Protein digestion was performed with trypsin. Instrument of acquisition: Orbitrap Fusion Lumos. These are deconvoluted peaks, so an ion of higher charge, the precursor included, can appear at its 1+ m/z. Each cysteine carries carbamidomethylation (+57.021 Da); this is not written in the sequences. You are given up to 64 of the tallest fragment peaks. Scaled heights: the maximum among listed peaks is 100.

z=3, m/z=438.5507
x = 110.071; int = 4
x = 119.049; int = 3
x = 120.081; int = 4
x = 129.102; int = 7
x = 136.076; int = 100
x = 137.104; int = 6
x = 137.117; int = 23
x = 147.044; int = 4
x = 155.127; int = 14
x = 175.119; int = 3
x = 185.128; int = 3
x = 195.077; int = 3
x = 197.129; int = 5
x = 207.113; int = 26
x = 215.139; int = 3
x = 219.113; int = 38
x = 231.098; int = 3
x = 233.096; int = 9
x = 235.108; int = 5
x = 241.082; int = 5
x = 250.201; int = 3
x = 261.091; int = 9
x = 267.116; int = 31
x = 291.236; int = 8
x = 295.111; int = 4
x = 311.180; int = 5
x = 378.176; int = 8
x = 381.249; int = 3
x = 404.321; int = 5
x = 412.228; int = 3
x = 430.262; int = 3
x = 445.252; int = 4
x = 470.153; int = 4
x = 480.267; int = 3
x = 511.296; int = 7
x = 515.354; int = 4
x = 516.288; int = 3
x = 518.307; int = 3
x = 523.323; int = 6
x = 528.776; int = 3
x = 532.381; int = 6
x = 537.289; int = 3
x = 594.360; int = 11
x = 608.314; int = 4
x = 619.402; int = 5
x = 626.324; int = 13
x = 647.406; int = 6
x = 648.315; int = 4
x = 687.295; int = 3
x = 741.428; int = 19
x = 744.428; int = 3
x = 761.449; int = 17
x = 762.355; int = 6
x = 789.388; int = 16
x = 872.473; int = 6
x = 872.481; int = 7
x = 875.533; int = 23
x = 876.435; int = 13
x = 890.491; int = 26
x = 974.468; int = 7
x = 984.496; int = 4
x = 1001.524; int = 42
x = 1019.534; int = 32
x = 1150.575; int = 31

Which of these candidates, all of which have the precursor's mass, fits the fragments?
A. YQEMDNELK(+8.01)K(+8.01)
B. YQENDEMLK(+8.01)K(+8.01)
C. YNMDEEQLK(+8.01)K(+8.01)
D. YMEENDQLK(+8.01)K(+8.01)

D fits best.

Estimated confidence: 0.99
Fragment assignments: 136.076 (imm(Y)), 1001.524 (y8-H2O), 1019.534 (y8), 1150.575 (y9), 267.116 (a2), 890.491 (y7), 137.117 (y1-H2O), 761.449 (y6), 155.127 (y1), 233.096 (int(ME-CO)), 261.091 (int(ME)), 291.236 (y2), 872.481 (y7-H2O), 647.406 (y5), 532.381 (y4), 404.321 (y3), 515.354 (y4-NH3), 295.111 (b2), 250.201 (int(LK(+8.01))), 744.428 (y6-NH3)